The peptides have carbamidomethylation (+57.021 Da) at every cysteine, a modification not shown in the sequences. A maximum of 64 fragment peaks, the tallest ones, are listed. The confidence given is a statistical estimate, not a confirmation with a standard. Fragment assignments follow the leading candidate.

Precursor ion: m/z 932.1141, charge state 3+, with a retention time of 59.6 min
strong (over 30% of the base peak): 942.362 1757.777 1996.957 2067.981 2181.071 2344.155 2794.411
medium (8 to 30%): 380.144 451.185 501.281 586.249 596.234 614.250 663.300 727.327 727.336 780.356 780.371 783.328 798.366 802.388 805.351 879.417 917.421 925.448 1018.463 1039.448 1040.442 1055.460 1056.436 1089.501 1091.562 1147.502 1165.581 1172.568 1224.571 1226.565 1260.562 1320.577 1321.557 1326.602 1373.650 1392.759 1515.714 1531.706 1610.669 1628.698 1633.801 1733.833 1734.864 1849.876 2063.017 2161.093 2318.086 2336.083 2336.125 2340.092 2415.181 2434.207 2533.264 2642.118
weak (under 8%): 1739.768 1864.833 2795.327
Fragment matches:
- 1165.581: y10
- 1633.801: y14
- 1734.864: y15
- 1849.876: y16
- 925.448: y16²⁺
- 1996.957: y17
- 2067.981: y18
- 2181.071: y19
- 2344.155: y20
- 1172.568: y20²⁺
- 2415.181: y21
- 380.144: b3
- 451.185: b4
- 614.250: b5
- 727.327: b6
- 798.366: b7
- 1224.571: b21²⁺
- 596.234: b5-H2O
- 780.356: b7-H2O
- 586.249: a5
What it could be:
1. TDYAYIAFDTPEELDAIRSEFEAK, highly likely
Elemental formula: C126H184N28O44; Calculated monoisotopic mass: 2793.3021 Da; Matched intensity: 41%; Backbone bonds with an ion: 10 of 23; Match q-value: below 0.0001; Protein: Glutamate--tRNA ligase (gltX, A0A3M7TM37)
Apparently also in the isolation window: NMVTGAAQMDGAILVCAATDGPM[Oxidation]PQTR (3+, m/z 931.43): y4 501.281, y7 802.388, y8 917.421, y9 1018.463, y10 1089.501, b14 1373.650

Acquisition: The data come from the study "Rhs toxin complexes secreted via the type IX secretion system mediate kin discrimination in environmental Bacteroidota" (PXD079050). Derived from Chryseobacterium nematophagum. Peptides were generated by digestion with trypsin. The measurements were made on timsTOF HT.